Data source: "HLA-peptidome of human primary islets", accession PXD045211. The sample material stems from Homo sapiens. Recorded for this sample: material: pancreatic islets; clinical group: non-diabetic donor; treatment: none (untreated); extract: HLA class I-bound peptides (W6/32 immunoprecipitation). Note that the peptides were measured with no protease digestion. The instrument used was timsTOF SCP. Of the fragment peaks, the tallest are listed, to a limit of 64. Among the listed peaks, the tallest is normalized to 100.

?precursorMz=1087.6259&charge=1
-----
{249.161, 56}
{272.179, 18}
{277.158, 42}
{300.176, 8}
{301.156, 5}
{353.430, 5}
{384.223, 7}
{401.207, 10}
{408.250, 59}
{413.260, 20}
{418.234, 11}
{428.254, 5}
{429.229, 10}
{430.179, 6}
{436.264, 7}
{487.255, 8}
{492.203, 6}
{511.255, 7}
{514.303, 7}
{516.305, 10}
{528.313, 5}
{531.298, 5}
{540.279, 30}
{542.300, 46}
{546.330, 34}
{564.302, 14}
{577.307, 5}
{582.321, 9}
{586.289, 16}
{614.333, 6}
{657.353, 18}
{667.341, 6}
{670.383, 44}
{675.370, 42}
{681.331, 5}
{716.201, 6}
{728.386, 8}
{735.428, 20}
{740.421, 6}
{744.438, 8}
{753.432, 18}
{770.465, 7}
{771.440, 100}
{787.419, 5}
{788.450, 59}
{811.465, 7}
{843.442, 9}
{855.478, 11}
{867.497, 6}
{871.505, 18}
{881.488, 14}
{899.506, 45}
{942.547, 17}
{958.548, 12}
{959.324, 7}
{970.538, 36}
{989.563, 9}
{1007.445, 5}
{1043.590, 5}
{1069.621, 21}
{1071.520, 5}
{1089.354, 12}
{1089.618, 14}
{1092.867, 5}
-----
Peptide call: WILEKTQAV
Estimated confidence: 98%
Next best: -
Modifications: none
Chemical formula: C51H82N12O14
Calculated monoisotopic mass: 1086.6073 Da
Precursor mass error: +10.4 ppm
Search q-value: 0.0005
Source protein: Coagulation factor XI (F11, P03951)
Order not shown by the fragments: W1-I2
Matched peaks:
  771.440 b6
  788.450 y7
  542.300 b4
  899.506 b7
  670.383 b5
  675.370 y6
  970.538 b8
  546.330 y5
  1069.621 precursor-H2O
  413.260 b3
  753.432 b6-H2O
  871.505 a7
  657.353 y6-H2O
  272.179 a2
  942.547 a8
  881.488 b7-H2O
  418.234 y4
  401.207 y4-NH3
  300.176 b2
  487.255 internal EKTQ
  514.303 a4
  770.465 y7-H2O
  528.313 y5-H2O
  301.156 internal TQA